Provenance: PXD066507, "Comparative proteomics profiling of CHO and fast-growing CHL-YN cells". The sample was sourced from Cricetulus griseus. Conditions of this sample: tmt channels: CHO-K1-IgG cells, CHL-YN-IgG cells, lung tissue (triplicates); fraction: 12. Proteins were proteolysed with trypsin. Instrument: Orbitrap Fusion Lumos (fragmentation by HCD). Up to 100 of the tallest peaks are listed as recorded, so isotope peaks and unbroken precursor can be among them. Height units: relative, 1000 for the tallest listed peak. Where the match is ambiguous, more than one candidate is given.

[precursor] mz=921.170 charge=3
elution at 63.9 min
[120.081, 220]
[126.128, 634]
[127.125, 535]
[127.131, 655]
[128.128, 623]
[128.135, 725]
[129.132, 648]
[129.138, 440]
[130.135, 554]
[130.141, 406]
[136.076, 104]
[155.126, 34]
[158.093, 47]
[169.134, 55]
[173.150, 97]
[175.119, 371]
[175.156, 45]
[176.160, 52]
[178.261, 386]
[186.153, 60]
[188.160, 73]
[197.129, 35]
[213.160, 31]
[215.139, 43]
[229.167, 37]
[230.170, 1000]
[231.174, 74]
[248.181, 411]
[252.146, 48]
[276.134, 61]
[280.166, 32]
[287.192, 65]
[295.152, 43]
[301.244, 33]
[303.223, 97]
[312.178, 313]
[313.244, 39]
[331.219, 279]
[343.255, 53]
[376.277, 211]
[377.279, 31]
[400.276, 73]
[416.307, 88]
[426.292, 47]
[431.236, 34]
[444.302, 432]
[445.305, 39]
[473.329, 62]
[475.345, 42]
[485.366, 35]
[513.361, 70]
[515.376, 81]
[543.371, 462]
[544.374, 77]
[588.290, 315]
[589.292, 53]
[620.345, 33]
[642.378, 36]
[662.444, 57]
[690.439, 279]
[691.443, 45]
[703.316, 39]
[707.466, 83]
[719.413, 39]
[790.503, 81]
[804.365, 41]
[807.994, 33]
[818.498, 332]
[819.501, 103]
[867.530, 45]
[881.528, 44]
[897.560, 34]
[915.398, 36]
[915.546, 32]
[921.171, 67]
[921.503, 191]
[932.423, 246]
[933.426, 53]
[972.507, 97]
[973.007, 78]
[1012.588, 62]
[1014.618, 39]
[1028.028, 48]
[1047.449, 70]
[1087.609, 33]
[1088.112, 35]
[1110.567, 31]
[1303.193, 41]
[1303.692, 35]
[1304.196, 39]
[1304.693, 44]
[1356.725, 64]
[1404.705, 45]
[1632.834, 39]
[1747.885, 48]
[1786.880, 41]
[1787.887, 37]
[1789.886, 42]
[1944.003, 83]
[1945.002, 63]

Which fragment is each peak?
175.119,y1 +R
312.178,y2 +H
588.290,y4 +FE
703.316,y5 +D
804.365,y6 +T
932.423,y7 +Q
1047.449,y8 +D
1404.705,y9 +K[TMT6plex]
1747.885,y12 +TEL
1944.003,y14 +PV
972.507,y14 2+
331.219,b1 +[TMT6plex]-T
444.302,b2 +L
543.371,b3 +V
690.439,b4 +F
818.498,b5 +Q
915.546,b6 +P
1014.618,b7 +V
1087.609,b15 2+
158.093,y1-NH3
295.152,y2-NH3
915.398,y7-NH3
1028.028,y15-NH3 2+
426.292,b2-H2O
303.223,a1
416.307,a2
515.376,a3
662.444,a4
790.503,a5
921.171,parent 3+
169.134,internal-PV-CO
197.129,internal-PV
213.160,internal-LV
276.134,internal-FQ
897.560,internal-PVTELK[TMT6plex]
120.081,immonium F
230.170,cleaved tag
126.128,tag reporter
127.125,tag reporter
127.131,tag reporter
128.128,tag reporter
128.135,tag reporter
129.132,tag reporter
129.138,tag reporter
130.135,tag reporter
130.141,tag reporter
231.174,cleaved tag iso1
445.305,b2 iso1
544.374,b3 iso1
589.292,y4 iso1
691.443,b4 iso1
819.501,b5 iso1
921.503,parent 3+ iso1
933.426,y7 iso1
973.007,y14 2+ iso1
1088.112,b15 2+ iso1
1945.002,y14 iso1

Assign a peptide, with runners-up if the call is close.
{"[TMT6plex]-TLVFQPVTELK[TMT6plex]DQTDFEHR": 0.99}

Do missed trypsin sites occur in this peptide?
1 missed: after K11.